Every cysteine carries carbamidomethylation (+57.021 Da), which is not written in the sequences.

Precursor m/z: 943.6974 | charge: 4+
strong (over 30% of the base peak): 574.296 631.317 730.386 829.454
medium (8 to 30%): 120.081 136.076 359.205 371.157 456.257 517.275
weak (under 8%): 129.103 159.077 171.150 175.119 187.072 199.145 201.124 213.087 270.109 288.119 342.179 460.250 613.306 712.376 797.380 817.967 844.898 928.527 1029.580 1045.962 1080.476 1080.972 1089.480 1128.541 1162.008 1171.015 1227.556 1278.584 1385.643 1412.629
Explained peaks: {"175.119": "y1+", "359.205": "y3+", "460.250": "y4+", "517.275": "y5+", "574.296": "y6+", "631.317": "y7+", "730.386": "y8+", "829.454": "y9+", "928.527": "y10+", "1029.580": "y11+", "342.179": "y3-NH3+", "613.306": "y7-H2O+", "712.376": "y8-H2O+", "159.077": "int. AS", "171.150": "int. VV-CO", "187.072": "int. GE", "199.145": "int. VV", "201.124": "int. TV", "270.109": "int. TGE-H2O", "288.119": "int. TGE", "120.081": "Imm-F", "136.076": "Imm-Y"}
Peptide: [Acetyl]-LGEPEDCAGIVSFLCSEDASYITGETVVVGGGTPSR, probable
Mods: acetylation on the N-terminus
Formula: C160H251N41O60S2
Matched intensity: 76%
Organism: Homo sapiens
Observed mass: 3770.760 Da

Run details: The sample was taken from Homo sapiens. The sample: material: bladder tissue; method: LC-MS/MS, Q Exactive HF. The digesting enzyme was trypsin. MS/MS fragmentation: HCD.